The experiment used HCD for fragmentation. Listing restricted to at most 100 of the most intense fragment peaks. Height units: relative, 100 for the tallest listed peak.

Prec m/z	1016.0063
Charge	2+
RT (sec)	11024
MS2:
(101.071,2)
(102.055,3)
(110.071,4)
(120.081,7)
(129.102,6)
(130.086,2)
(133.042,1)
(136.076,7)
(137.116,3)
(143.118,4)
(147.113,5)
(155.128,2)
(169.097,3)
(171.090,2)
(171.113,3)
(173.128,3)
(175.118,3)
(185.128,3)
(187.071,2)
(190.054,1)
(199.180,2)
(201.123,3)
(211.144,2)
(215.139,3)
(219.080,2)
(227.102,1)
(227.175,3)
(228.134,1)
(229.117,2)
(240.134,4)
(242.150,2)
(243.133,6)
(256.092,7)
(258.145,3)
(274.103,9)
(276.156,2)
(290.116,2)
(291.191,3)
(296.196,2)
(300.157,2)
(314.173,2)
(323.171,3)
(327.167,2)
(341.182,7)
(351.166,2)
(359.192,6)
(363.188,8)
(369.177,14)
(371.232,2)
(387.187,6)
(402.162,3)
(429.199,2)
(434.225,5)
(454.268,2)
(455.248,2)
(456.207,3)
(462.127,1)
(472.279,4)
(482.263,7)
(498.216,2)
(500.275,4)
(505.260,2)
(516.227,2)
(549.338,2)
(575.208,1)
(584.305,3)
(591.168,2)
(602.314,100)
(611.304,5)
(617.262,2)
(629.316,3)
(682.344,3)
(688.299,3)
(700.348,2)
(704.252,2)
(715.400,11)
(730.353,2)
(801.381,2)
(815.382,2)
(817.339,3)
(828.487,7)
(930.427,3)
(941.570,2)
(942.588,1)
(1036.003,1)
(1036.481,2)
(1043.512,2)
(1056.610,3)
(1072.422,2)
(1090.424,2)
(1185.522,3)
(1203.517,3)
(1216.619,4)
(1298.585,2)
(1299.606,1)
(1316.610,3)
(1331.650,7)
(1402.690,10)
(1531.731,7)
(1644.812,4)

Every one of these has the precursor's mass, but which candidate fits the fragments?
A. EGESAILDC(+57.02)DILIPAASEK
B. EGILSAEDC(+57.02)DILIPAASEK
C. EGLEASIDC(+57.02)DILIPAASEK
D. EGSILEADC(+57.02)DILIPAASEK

Best fit: D
For the b and y ions, the match counts are 18 for A, 21 for B, 20 for C and 25 for D.

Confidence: confident, 99%
Assignments: 102.055 (a1), 129.102 (y1-H2O), 130.086 (y1-NH3), 133.042 (imm. C(cam)), 147.113 (y1), 169.097 (int. PA), 173.128 (int. SI-CO), 187.071 (b2), 199.180 (int. IL-CO), 201.123 (int. SI), 211.144 (int. IP), 215.139 (int. LE-CO), 227.175 (int. IL), 229.117 (int. DI), 240.134 (int. PAA), 243.133 (int. LE), 256.092 (b3-H2O), 258.145 (y2-H2O), 274.103 (b3), 276.156 (y2), 314.173 (int. LEA), 327.167 (int. PAAS), 359.192 (a4), 363.188 (y3), 369.177 (b4-H2O), 371.232 (int. GSIL), 387.187 (b4), 429.199 (int. LEAD), 434.225 (y4), 456.207 (int. PAASE), 462.127 (int. ADC(+57.02)D), 472.279 (a5), 482.263 (b5-H2O), 500.275 (b5), 505.260 (y5), 584.305 (y6-H2O), 602.314 (y6), 611.304 (b6-H2O), 629.316 (b6), 682.344 (b7-H2O), 700.348 (b7), 715.400 (y7), 815.382 (b8), 828.487 (y8), 941.570 (y9), 1056.610 (y10), 1072.422 (b10-H2O), 1090.424 (b10), 1185.522 (b11-H2O), 1203.517 (b11), 1216.619 (y11), 1298.585 (b12-H2O), 1316.610 (b12), 1331.650 (y12), 1402.690 (y13), 1531.731 (y14), 1644.812 (y15)